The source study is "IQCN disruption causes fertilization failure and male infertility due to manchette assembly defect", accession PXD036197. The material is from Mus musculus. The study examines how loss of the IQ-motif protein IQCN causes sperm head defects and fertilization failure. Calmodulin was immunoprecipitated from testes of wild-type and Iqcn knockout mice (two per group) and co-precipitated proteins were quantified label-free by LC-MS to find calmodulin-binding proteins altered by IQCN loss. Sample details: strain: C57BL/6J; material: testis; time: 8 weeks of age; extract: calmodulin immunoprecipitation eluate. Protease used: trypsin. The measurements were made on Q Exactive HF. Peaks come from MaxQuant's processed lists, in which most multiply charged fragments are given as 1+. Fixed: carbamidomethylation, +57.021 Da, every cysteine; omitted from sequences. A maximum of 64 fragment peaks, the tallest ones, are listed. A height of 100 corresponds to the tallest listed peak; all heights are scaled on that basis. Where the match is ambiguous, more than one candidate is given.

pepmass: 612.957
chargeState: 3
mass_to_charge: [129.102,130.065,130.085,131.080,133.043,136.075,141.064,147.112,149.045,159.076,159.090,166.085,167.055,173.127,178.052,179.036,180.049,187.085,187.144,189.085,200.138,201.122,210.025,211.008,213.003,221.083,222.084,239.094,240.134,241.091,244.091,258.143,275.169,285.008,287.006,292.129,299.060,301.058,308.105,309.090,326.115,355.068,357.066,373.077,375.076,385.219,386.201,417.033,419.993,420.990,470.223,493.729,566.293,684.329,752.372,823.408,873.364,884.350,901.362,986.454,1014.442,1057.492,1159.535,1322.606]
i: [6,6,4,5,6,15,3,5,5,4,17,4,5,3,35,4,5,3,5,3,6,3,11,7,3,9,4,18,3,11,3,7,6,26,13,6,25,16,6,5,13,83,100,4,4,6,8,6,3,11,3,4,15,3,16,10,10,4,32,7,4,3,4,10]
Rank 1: unidentified
Precursor neutral mass: 1835.849 Da